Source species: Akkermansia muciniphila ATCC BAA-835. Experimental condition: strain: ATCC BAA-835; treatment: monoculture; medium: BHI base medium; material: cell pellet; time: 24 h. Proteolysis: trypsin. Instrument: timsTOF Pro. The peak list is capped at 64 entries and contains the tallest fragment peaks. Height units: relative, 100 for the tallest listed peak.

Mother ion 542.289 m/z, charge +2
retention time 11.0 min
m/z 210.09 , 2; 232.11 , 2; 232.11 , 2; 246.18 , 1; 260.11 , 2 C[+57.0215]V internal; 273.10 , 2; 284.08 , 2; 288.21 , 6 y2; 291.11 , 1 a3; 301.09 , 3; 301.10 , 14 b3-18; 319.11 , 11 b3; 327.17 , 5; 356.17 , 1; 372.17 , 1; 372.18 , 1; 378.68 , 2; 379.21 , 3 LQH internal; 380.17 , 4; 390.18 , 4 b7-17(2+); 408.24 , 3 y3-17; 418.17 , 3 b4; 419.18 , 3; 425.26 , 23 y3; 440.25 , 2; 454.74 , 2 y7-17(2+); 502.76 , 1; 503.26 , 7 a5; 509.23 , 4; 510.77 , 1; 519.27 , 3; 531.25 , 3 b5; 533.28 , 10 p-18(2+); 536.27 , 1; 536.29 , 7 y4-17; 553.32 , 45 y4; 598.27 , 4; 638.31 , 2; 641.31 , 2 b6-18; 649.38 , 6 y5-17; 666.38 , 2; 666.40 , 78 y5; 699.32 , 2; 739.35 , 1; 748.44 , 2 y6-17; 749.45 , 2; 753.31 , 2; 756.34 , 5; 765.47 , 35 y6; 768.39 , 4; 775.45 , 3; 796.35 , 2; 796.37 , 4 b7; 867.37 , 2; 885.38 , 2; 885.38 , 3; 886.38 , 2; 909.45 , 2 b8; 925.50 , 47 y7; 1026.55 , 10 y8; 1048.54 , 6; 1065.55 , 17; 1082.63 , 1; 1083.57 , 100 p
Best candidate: GTC[+57.0215]VLQHIR
Match confidence: confident
Could also be: none
Modified residues: carbamidomethylation on C3
Formula: C45H78N16O13S
Monoisotopic mass: 1082.5655 Da
Protein match: Alpha-2-macroglobulin domain protein (Amuc_1565, B2ULJ9)
Residues: 973-981
Observed mass: 1082.563 Da
Residues the ladder does not order: none